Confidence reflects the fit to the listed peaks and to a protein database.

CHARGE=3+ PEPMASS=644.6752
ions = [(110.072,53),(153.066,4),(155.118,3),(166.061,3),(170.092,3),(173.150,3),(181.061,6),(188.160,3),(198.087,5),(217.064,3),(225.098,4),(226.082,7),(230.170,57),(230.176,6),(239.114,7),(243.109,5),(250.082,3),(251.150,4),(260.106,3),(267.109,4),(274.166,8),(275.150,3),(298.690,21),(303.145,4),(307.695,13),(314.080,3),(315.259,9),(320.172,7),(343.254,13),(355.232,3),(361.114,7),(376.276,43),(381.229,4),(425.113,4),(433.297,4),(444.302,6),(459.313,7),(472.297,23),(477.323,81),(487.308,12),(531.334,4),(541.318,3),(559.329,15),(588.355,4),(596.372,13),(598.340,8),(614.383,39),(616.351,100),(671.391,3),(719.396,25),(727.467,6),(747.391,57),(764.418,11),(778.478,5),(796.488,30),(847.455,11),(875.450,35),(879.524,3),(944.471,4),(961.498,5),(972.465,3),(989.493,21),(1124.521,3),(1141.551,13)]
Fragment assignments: y1 +K[+229.1629] at 376.276, y2 +T at 477.323, y3 +H at 614.383, y3++ at 307.695, y4 +I at 727.467, y5 +S[-18.0106] at 796.488, b1 +[+229.1629]-L at 343.254, b2 +E at 472.297, b3 +S at 559.329, b4 +G at 616.351, b5 +M at 747.391, b6 +Q at 875.450, b7 +N at 989.493, y2-H2O at 459.313, y3-H2O at 596.372, y3-H2O++ at 298.690, y4-H2O++ at 355.232, y5-H2O at 778.478, y6-CH4SO at 879.524, b3-H2O at 541.318, b4-H2O at 598.340, b7-NH3 at 972.465, b9-CH4SO at 1141.551, a1 at 315.259, a2 at 444.302, a3 at 531.334, a4 at 588.355, a5 at 719.396, a6 at 847.455, a7 at 961.498, internal M[+15.9949]S[-18.0106] at 217.064, internal HT at 239.114, internal QN at 243.109, internal IH at 251.150, internal MQ at 260.106, internal S[-18.0106]IH at 320.172, imm H at 110.072, whole tag at 230.170
Call: [+229.1629]-LESGMQNM[+15.9949]S[-18.0106]IHTK[+229.1629]
Estimated probability: 90%
Elemental formula: C76[13C]8H140N20[15N]2O25S2
Matched intensity: 86%
Source protein: Keratin, type II cytoskeletal 8 (KRT8, P05787)
Location: 402-414
Species: Homo sapiens
Stretches of unproven order: none

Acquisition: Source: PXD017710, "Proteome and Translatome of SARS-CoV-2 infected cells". The sample was sourced from Homo sapiens. The digestion used trypsin. MS instrument: Q Exactive HF | fragmentation: HCD.